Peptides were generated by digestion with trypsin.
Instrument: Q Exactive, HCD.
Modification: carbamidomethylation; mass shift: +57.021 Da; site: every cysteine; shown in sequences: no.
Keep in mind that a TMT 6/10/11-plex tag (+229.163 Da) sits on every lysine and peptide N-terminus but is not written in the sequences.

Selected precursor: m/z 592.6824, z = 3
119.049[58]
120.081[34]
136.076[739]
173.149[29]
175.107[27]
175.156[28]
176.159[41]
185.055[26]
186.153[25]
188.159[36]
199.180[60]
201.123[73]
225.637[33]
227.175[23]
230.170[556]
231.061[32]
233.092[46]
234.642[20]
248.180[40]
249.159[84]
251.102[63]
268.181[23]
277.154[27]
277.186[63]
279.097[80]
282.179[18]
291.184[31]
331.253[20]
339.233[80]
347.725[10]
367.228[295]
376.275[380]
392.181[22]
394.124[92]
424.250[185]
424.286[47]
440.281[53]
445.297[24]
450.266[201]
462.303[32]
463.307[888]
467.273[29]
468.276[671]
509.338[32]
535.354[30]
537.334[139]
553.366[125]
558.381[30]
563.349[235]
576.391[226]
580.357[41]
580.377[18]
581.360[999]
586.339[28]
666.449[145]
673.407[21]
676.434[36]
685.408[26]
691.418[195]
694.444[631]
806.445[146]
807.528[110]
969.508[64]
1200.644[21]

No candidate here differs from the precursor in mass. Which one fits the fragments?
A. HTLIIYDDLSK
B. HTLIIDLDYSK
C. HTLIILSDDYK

Option: A; peptide: HTLIIYDDLSK. Matched b and y ions stand at 15 for A, 11 for B and 10 for C.

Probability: 99%
Peak assignments: Imm-Y = 136.076 | int(LI-CO) = 199.180 | int(LS) = 201.123 | b2-H2O^2+ = 225.637 | int(LI) = 227.175 | tag ion = 230.170 | int(DD) = 231.061 | b2^2+ = 234.642 | int(IY-CO) = 249.159 | int(YD-CO) = 251.102 | int(IY) = 277.154 | int(YD) = 279.097 | b3-H2O^2+ = 282.179 | b3^2+ = 291.184 | a1 = 339.233 | b4^2+ = 347.725 | b1 = 367.228 | y1 = 376.275 | int(IYD) = 392.181 | int(YDD) = 394.124 | a2 = 440.281 | y2-H2O = 445.297 | b2-H2O = 450.266 | y2 = 463.307 | b2 = 468.276 | a3 = 553.366 | y3-H2O = 558.381 | b3-H2O = 563.349 | y3 = 576.391 | b3 = 581.360 | a4 = 666.449 | y4-H2O = 673.407 | b4-H2O = 676.434 | y4 = 691.418 | b4 = 694.444 | y5 = 806.445 | b5 = 807.528 | y6 = 969.508 | b8 = 1200.644